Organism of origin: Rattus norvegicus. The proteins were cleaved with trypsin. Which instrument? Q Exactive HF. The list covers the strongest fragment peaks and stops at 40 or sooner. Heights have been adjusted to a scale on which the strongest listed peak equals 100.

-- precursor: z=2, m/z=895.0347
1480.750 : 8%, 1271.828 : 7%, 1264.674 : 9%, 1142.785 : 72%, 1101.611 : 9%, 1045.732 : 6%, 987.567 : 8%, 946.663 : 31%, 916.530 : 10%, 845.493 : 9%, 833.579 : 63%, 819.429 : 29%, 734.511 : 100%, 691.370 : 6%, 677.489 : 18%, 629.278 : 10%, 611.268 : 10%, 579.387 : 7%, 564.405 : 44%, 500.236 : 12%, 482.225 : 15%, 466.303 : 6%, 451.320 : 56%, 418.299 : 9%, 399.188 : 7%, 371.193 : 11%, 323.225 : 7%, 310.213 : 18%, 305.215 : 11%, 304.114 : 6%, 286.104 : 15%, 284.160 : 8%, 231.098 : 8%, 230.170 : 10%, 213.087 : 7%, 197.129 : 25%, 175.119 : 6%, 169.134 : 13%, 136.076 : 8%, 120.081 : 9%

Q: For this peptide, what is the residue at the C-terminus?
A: Lysine [K].

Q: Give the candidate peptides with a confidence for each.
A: ESSLTEPVIVGLLK[TMTpro]
P(correct): 0.99

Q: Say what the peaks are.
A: [(169.134, "PV-CO internal"), (197.129, "PV internal"), (213.087, "TE-H2O internal"), (231.098, "TE internal"), (286.104, "b3-H2O"), (304.114, "b3"), (305.215, "cleaved tag"), (310.213, "PVI internal"), (399.188, "b4-H2O"), (451.320, "y1"), (466.303, "PVIVG internal"), (500.236, "b5-H2O"), (564.405, "y2"), (579.387, "PVIVGL internal"), (629.278, "b6-H2O"), (677.489, "y3"), (734.511, "y4"), (833.579, "y5"), (946.663, "y6"), (1045.732, "y7"), (1142.785, "y8"), (1271.828, "y9")]